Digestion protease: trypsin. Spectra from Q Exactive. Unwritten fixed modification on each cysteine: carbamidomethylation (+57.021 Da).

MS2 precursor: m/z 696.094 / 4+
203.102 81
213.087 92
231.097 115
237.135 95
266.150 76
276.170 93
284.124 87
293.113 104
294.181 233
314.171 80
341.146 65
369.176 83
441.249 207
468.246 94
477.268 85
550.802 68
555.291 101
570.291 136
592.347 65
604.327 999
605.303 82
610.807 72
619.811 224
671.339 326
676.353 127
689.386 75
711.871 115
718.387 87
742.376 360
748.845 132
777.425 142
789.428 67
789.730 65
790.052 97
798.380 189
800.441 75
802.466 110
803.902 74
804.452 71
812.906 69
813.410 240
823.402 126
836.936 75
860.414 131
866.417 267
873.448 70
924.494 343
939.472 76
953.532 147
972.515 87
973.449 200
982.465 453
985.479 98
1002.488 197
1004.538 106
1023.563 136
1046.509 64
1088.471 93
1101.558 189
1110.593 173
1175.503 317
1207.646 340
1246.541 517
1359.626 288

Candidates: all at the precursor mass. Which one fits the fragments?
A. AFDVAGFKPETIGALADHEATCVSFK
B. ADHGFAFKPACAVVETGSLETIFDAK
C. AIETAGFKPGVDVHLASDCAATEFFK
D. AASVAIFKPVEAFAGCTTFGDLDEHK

The answer is AIETAGFKPGVDVHLASDCAATEFFK, option C.

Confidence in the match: confident, 99%
Marked peaks: 203.10 = internal ET-CO, 213.09 = internal ET-H2O, 231.10 = internal ET, 237.14 = internal VH, 276.17 = y2-H2O, 294.18 = y2, 314.17 = b3, 369.18 = internal PGVD, 441.25 = y3, 468.25 = b5-H2O, 570.29 = y4, 605.30 = internal PGVDVH, 671.34 = y5, 711.87 = b14(2+), 742.38 = y6, 748.85 = y13(2+), 798.38 = y14(2+), 813.41 = y7, 823.40 = y23(3+), 866.42 = y24(3+), 972.52 = b10, 973.45 = y8, 982.47 = y18(2+), 1046.51 = y19(2+), 1088.47 = y9, 1175.50 = y10, 1246.54 = y11, 1359.63 = y12